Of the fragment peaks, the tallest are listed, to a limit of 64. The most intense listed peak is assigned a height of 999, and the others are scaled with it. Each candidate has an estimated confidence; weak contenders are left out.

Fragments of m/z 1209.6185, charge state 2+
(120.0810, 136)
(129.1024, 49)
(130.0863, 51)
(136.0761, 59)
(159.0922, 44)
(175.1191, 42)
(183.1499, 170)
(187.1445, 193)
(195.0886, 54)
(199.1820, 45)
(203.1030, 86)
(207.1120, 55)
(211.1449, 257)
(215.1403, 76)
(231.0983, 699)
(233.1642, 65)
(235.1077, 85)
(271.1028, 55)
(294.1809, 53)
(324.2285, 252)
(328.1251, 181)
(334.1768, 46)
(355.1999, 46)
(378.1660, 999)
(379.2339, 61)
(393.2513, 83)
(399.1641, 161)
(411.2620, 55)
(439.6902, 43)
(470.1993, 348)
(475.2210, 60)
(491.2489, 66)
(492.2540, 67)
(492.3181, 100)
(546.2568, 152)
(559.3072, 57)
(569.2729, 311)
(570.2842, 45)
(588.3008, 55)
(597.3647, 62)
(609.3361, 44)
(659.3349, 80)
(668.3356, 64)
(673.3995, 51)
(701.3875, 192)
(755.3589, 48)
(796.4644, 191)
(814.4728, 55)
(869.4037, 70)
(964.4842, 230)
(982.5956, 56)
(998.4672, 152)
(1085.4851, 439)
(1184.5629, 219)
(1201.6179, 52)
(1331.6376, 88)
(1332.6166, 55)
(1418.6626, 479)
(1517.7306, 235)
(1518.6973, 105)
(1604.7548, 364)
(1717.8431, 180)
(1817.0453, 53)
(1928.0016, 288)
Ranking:
1. TEFLPLLSVSFVSENSVVAAGHD (0.99)
Mods: none; Monoisotopic mass: 2417.2115 Da; Precursor mass error: +4.5 ppm; Share of listed intensity explained: 80%; Organism: Homo sapiens; Observed mass: 2417.222 Da; Order not fixed by the main ion series: T1-E2, H22-D23
Annotation:
120.0810	imm(F)
183.1499	int LP-CO
195.0886	int GH
203.1030	a(2)
207.1120	int SF-CO
211.1449	int LP
231.0983	b(2)
235.1077	int SF
271.1028	y(2)
324.2285	int LPL
328.1251	y(3)
334.1768	int VSF
378.1660	b(3)
399.1641	y(4)
411.2620	int PLLS
470.1993	y(5)
491.2489	b(4)
569.2729	y(6)
570.2842	b(5)-H2O
588.3008	b(5)
597.3647	int PLLSVS
668.3356	y(7)
701.3875	b(6)
755.3589	y(8)
796.4644	b(7)-H2O
814.4728	b(7)
869.4037	y(9)
964.4842	y(19)^2
998.4672	y(10)
1085.4851	y(11)
1184.5629	y(12)
1331.6376	y(13)
1418.6626	y(14)
1517.7306	y(15)
1604.7548	y(16)
1717.8431	y(17)
1928.0016	y(19)

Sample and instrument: Organism(s): Homo sapiens. The fragmentation method was HCD.